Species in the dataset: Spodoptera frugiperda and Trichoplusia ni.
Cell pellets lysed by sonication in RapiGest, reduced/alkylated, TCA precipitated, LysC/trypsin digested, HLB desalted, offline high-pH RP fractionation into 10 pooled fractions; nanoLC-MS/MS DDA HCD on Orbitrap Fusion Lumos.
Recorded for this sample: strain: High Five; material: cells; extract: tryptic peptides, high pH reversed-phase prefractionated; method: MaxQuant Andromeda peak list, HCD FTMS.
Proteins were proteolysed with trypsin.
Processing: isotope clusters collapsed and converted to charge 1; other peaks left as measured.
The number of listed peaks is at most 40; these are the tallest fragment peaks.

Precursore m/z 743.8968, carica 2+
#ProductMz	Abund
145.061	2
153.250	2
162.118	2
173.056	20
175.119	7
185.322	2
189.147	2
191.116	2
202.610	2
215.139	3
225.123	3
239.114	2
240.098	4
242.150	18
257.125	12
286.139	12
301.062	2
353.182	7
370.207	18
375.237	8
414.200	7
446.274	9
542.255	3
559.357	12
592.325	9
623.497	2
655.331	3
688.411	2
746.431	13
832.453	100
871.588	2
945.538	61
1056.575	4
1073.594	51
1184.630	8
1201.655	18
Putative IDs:
* (carb)-EIQQLSGEIASLR	90%
PTMs: carbamylation on the N-terminus; Elemental formula: C62H107N19O23; Calculated monoisotopic mass: 1485.7787 Da; Error: +0.2 ppm; Intensity explained: 88%; Bond coverage: 9 of 12; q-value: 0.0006; Neutral mass: 1485.779 Da; Order taken from the database: S6-E8, S11-L12
Annotation: a1 = 145.061 | b1 = 173.056 | y1 = 175.119 | internal IQ = 242.150 | internal QQ = 257.125 | b2 = 286.139 | internal IQQ = 370.207 | y3 = 375.237 | b3 = 414.200 | y4 = 446.274 | b4 = 542.255 | y5 = 559.357 | y11-H2O++ = 592.325 | y8 = 832.453 | y9 = 945.538 | y10-NH3 = 1056.575 | y10 = 1073.594 | y11-NH3 = 1184.630 | y11 = 1201.655